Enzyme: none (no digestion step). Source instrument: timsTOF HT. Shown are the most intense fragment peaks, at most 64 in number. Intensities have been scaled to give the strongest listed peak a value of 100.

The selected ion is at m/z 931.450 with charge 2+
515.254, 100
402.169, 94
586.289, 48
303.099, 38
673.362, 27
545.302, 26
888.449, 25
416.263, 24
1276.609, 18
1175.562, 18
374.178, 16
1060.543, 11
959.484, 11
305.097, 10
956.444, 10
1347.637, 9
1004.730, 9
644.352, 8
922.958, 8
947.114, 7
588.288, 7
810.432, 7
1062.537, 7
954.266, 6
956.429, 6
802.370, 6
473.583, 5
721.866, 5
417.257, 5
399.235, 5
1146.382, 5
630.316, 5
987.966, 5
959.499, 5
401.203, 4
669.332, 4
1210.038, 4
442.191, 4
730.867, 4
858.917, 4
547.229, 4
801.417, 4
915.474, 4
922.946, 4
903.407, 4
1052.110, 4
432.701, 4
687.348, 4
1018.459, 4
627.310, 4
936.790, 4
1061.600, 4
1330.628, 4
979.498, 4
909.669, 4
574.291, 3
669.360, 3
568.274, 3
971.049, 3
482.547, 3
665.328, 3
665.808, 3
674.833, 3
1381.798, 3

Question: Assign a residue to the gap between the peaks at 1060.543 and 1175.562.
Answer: The spacing comes out at 115.019. That corresponds to aspartate (D), residue mass 115.027.

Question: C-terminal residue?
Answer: Residue: glutamine (Q).

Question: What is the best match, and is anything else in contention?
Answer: (+42.01)-MEVLATDTASQQERLQ
Conf.: 0.99
Could also be: none

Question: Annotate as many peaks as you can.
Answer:
303.099 → b2
374.178 → a3
399.235 → y3-NH3
401.203 → internal-LATD
402.169 → b3
416.263 → y3
515.254 → b4
545.302 → y4
568.274 → b5-H2O
586.289 → b5
588.288 → y10++
665.328 → y12-H2O++
665.808 → y12-NH3++
669.332 → b6-H2O
673.362 → y5
687.348 → b6
721.866 → y13-H2O++
730.867 → y13++
801.417 → y6
802.370 → b7
888.449 → y7
903.407 → b8
922.946 → precursor-NH3++
956.444 → b9-H2O
959.484 → y8
1060.543 → y9
1175.562 → y10
1276.609 → y11
1330.628 → y12-NH3
1347.637 → y12

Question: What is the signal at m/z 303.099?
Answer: m/z: 303.099 | Ion: b2 | Description: the first 2 residues (ME), charge 1+